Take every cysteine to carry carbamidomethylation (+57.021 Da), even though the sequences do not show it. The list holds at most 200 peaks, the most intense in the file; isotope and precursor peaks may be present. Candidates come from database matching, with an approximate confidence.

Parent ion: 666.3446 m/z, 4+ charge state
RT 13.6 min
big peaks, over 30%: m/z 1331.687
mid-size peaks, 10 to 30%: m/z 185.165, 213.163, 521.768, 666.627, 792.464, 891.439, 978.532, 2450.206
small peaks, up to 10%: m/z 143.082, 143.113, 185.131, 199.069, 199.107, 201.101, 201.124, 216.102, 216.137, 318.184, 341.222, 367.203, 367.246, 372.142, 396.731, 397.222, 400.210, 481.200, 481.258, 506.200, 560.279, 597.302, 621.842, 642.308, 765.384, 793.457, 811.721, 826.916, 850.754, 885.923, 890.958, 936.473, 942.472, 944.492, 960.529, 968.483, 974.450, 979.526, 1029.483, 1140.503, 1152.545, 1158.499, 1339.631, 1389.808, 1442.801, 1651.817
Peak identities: 792.464 = y7 | 396.731 = y7++ | 978.532 = y9 +GE | 597.302 = y11++ +SQ | 968.483 = y18++ | 2450.206 = y23 | 213.163 = b2 +LV | 960.529 = y9-H2O | 481.258 = y9-NH3++ | 185.165 = a2 | 1331.687 = p++
Best candidate: LVENASLTKDDPSVSQGEPSKAYVK
Confidence: tentative, 60%
Measured neutral mass: 2661.349 Da

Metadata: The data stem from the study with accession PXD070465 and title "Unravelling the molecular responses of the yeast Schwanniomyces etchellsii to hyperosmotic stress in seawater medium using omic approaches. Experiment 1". Recorded for this sample: organism: Schwanniomyces etchellsii; strain: CECT 11406; material: yeast cells. Proteolysis: trypsin. Tandem mass spectra were obtained on TripleTOF 6600+.